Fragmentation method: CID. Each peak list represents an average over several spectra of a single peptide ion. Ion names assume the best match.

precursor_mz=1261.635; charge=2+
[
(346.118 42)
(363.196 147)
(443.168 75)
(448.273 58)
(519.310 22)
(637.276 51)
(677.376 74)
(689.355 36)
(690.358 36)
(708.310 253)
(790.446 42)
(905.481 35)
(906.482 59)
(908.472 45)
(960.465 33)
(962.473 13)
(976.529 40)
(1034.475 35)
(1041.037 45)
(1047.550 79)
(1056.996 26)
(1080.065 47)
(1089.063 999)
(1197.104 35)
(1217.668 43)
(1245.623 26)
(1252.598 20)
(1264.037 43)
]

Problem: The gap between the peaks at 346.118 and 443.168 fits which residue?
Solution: For a gap of 97.050, the match is proline (P), with residue mass 97.053.

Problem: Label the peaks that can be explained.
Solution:
m/z 1089.063: y24 2+
m/z 708.310: b7
m/z 363.196: internal PPPA
m/z 1047.550: y11
m/z 443.168: b4
m/z 677.376: y7
m/z 448.273: y4
m/z 637.276: b6
m/z 1080.065: y24-H2O 2+
m/z 1217.668: y13
m/z 346.118: b3
m/z 790.446: y8
m/z 976.529: y10
m/z 1197.104: y26 2+
m/z 1034.475: b11
m/z 905.481: y9
m/z 519.310: y5
m/z 1252.598: prec-H2O 2+

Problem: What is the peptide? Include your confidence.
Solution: [Acetyl]-SSEPPPAPSAAAAEGLAADLSAATLSK
Probability: 99%